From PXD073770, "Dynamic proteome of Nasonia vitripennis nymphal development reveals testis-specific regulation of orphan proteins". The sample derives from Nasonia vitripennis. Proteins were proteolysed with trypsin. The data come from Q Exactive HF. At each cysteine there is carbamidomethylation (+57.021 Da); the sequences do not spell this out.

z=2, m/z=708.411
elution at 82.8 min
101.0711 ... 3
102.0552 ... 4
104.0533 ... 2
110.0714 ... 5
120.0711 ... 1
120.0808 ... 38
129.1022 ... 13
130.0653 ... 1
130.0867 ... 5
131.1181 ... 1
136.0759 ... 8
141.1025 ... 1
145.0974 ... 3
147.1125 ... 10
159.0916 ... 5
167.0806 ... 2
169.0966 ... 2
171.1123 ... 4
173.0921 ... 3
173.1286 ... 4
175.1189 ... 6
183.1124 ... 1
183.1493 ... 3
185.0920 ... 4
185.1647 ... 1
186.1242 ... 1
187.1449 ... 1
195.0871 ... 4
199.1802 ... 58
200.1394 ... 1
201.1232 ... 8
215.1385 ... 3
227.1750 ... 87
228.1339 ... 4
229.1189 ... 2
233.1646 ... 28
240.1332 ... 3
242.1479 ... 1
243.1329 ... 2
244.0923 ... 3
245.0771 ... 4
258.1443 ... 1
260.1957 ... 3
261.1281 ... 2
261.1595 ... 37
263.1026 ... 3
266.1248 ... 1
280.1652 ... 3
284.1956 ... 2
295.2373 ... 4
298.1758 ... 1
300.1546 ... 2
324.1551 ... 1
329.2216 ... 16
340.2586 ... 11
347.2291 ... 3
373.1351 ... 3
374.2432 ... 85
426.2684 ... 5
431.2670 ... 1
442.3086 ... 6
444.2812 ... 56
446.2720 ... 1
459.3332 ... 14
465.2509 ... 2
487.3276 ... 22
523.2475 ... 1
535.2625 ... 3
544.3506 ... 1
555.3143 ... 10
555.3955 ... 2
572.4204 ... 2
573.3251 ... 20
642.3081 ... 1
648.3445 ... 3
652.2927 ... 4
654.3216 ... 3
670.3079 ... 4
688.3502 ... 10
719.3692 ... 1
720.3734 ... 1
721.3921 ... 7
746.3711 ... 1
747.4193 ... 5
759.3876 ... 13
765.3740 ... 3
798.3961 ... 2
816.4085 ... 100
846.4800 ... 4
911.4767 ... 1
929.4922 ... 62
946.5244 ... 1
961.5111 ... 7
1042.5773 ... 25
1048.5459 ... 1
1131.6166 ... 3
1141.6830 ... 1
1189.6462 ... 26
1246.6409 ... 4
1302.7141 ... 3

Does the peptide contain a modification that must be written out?
Modifications to report: none.

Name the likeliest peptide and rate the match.
ILFLLGADEPSIK
P(correct): 0.99

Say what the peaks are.
816.4085	y8
227.1750	b2
374.2432	b3
929.4922	y9
199.1802	a2
444.2812	y4
120.0808	immonium F
261.1595	internal-LF
233.1646	internal-LF-CO
1189.6462	y11
1042.5773	y10
487.3276	b4
573.3251	y5
329.2216	y3-H2O
459.3332	a4
759.3876	y7
129.1022	y1-H2O
147.1125	y1
688.3502	y6
555.3143	y5-H2O
201.1232	internal-SI
130.0867	y1-NH3
426.2684	y4-H2O
102.0552	immonium E
171.1123	internal-LG
173.1286	internal-SI-CO
185.0920	internal-PS
245.0771	internal-DE
260.1957	y2
280.1652	internal-PSI-H2O
244.0923	internal-GAD
347.2291	y3
373.1351	internal-GADE
284.1956	internal-LLG
465.2509	y9++
798.3961	y8-H2O
167.0806	internal-PS-H2O
298.1758	internal-PSI
911.4767	y9-H2O
242.1479	internal-LGA
431.2670	internal-FLLG
183.1124	internal-SI-H2O

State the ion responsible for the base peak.
The signal at m/z 816.4085 corresponds to y8, namely the last 8 residues (GADEPSIK), charge 1+.

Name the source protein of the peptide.
NADH-ubiquinone oxidoreductase 75 kDa subunit, mitochondrial (A0A7M7R297), residues 554 to 566 (other genes whose proteins hold it: 3).

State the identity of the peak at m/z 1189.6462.
m/z: 1189.6462 | Ion: y11 | Description: the last 11 residues (FLLGADEPSIK), charge 1+